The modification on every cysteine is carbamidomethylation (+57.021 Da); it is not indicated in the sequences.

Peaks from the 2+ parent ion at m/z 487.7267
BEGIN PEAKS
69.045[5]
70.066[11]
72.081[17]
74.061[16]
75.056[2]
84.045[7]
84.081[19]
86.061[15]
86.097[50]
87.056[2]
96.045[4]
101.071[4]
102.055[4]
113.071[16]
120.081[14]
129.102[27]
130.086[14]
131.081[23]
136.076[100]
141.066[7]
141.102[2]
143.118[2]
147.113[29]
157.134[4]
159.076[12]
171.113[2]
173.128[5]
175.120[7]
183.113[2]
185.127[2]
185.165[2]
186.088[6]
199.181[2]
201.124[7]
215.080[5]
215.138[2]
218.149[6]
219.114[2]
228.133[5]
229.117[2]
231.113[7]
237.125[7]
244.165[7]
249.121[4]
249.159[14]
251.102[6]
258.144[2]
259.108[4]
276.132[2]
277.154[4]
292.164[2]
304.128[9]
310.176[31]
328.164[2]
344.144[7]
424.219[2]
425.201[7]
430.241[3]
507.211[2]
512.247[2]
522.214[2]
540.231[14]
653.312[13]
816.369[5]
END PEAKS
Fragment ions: y1 +K = 147.113, y2 +Y = 310.176, y3 +N[+0.9840] = 425.201, y4 +D = 540.231, y5 +L = 653.312, y6 +Y = 816.369, b2 +GT = 159.076, y1-H2O = 129.102, y1-NH3 = 130.086, y2-H2O = 292.164, y4-H2O = 522.214, b2-H2O = 141.066, b3-H2O = 304.128, a2 = 131.081, LD-CO internal = 201.124, LD internal = 229.117, YL-CO internal = 249.159, YL internal = 277.154, LDN[+0.9840] internal = 344.144, YLDN[+0.9840] internal = 507.211, immonium T = 74.061, immonium K-NH3 = 84.081, immonium L/I = 86.097, immonium Y = 136.076
ID: GTYLDN[+0.9840]YK
P(correct): 99%
Precursor mass error: -0.4 ppm; Observed mass: 973.439 Da; Residues the ladder does not order: G1-T2

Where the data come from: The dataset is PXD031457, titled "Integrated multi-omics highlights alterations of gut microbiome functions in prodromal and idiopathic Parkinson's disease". Experimental condition: organism: human gut metagenome; material: feces; clinical group: idiopathic REM sleep behaviour disorder. For digestion, trypsin was used. Run on Q Exactive HF.